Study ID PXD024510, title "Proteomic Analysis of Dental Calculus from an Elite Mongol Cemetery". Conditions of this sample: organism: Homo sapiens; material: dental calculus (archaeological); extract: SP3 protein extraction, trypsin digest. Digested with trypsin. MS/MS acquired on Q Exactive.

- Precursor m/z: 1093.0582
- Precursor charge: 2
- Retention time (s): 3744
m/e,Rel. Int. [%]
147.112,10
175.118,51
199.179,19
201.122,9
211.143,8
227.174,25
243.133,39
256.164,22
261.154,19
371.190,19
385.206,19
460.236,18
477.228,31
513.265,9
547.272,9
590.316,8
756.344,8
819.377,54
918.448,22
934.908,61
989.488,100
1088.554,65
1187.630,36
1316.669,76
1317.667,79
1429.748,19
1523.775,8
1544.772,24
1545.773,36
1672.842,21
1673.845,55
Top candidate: AAIEQGADLEVVAVNDLTDNK
Confidence in the match: tentative
Close rivals: AALEQGADIEVVAVNDLTDNK, tentative
These differ only by I and L, which have the same mass.
Neutral mass: 2184.102 Da
Annotation under the best match:
  147.112 y1
  243.133 int. IE
  256.164 b3
  261.154 y2
  371.190 int. IEQ
  385.206 b4
  477.228 y4
  513.265 b5
  590.316 y5
  756.344 b8
  819.377 y7
  918.448 y8
  989.488 y9
  1088.554 y10
  1187.630 y11
  1316.669 y12
  1317.667 y12 isotope
  1429.748 y13
  1544.772 y14
  1545.773 y14 isotope
  1672.842 y16